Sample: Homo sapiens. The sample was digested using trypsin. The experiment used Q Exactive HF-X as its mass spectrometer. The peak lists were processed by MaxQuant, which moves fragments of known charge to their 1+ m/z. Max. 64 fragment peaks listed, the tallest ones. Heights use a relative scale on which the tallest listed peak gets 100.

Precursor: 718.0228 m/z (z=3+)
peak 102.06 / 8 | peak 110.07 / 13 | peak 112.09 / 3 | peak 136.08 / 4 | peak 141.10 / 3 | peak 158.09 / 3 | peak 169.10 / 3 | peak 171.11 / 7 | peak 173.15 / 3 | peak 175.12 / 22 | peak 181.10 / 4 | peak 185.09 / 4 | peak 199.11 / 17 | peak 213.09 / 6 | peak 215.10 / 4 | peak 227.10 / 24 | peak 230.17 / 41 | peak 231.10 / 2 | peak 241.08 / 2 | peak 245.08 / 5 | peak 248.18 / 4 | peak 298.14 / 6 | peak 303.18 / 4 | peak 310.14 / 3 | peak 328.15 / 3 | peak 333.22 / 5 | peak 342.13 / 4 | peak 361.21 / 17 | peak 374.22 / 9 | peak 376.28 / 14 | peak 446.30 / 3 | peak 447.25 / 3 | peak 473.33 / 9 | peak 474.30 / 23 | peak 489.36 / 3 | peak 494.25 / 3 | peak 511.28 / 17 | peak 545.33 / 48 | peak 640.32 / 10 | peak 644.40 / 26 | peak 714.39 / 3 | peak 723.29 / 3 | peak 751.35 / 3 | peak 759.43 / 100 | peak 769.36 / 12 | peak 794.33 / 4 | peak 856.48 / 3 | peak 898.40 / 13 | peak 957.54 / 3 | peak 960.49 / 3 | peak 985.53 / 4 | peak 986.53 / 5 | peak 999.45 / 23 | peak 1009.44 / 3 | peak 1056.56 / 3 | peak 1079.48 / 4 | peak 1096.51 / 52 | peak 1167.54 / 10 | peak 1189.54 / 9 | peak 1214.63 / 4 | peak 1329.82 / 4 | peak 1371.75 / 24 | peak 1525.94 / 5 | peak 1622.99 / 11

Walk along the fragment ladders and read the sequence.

Charge 3+ and m/z 718.0228 put the neutral mass of the precursor at 2151.047 Da.

y ions read from the C-terminal end; the starting point is water plus a proton (19.018):
y1 175.12: +156.10 = R
y2 303.18: +128.06 = Q
y3 374.22: +71.04 = A
y4 511.28: +137.06 = H
y5 640.32: +129.04 = E
y6 769.36: +129.04 = E
y7 898.40: +129.04 = E
y8 999.45: +101.05 = T
y9 1096.51: +97.06 = P
y10 1167.54: +71.03 = A
Interval from the last y ion to the full peptide (MH+): 984.51 = unidentified residues

Stepping through the b ions from the N-terminus, beginning from a proton (1.007):
b1 361.21: +360.20 = M with the terminal +229.16
b2 474.30: +113.09 = L/I
b3 545.33: +71.03 = A
b4 644.40: +99.07 = V
b5 759.43: +115.03 = D
b6 856.48: +97.05 = P
b7 985.53: +129.05 = E
b8 1056.56: +71.03 = A

The matched sequence, [TMT6plex]-MLAVDPEAPTEEEHAQR, has a theoretical mass of 2151.047 Da. Note that the steps do not separate L from I.

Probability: 99%
Matched peaks: 102.06 imm(E); 110.07 imm(H); 112.09 imm(R-NH3); 141.10 int AP-CO; 158.09 y1-NH3; 169.10 int AP; 171.11 int AV; 175.12 y1; 181.10 int PT-H2O; 185.09 int DP-CO; 199.11 int PT; 213.09 int DP; 215.10 int VD; 227.10 int PE; 230.17 whole tag; 231.10 int TE; 298.14 int PEA; 303.18 y2; 310.14 int PTE-H2O; 328.15 int PTE; 333.22 a1; 342.13 int DPE; 361.21 b1; 374.22 y3; 446.30 a2; 474.30 b2; 494.25 y4-NH3; 511.28 y4; 545.33 b3; 640.32 y5; 644.40 b4; 723.29 int PTEEEH; 751.35 y6-H2O; 759.43 b5; 769.36 y6; 856.48 b6; 898.40 y7; 957.54 a7; 985.53 b7; 999.45 y8; 1056.56 b8; 1079.48 y9-NH3; 1096.51 y9; 1167.54 y10